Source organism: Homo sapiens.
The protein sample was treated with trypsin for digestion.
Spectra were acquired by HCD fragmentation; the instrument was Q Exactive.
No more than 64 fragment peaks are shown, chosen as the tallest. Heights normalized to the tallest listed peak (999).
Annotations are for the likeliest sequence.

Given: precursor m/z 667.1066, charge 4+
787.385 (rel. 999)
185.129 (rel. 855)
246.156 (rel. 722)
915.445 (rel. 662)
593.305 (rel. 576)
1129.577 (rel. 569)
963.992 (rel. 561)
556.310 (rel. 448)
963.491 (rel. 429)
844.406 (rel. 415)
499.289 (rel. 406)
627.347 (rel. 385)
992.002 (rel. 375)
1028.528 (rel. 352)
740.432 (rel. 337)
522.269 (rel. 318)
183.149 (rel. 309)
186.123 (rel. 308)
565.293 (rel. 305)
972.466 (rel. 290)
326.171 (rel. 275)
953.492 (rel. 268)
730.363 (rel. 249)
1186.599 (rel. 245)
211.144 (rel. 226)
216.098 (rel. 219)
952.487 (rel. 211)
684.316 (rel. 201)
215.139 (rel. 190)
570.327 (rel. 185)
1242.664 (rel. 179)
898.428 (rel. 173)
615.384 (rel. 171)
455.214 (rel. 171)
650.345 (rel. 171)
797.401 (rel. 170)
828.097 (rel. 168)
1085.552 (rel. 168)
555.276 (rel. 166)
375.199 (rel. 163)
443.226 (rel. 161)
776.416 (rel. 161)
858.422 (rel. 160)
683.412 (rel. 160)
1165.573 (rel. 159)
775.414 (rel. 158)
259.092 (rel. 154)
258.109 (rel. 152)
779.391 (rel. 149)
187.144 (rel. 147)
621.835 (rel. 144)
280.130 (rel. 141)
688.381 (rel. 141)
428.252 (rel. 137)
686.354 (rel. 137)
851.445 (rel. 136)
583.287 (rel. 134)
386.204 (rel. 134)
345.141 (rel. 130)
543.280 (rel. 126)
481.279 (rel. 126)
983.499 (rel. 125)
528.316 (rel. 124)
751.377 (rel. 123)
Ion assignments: y2 +AR at 246.156; y3 +E at 375.199; y4 +F at 522.269; y5 +A at 593.305; y6 +H at 730.363; y7 +G at 787.385; y8 +Q at 915.445; y9 +L at 1028.528; y10 +T at 1129.577; y10^2 at 565.293; y11 +I at 1242.664; y11^2 at 621.835; y12^2 +E at 686.354; y15^2 +SQE at 858.422; y17^2 +PL at 963.491; y23^3 at 851.445; b2 +IA at 185.129; b6 at 627.347; b7 +I at 740.432; int(IP-CO) at 183.149; int(IT-CO) at 187.144; int(IP) at 211.144; int(IT) at 215.139; int(SQ) at 216.098; int(QE) at 258.109; int(EE) at 259.092; int(SQE) at 345.141; int(E[+57.0215]KI) at 428.252; int(AGE[+57.0215]K) at 443.226; int(PLSQE) at 555.276; int(PLSQEE) at 684.316; y17^2 13C at 963.992
Hits:
1) IAAGE[+57.0215]KIPLSQEEITLQGHAFEAR, 30%
2) IAAGEK[+57.0215]IPLSQEEITLQGHAFEAR, 30%
3) IAAGEKIPLSQE[+57.0215]EITLQGHAFEAR, 5%
Same sequence; the site is what is uncertain.
Neutral mass: 2664.397 Da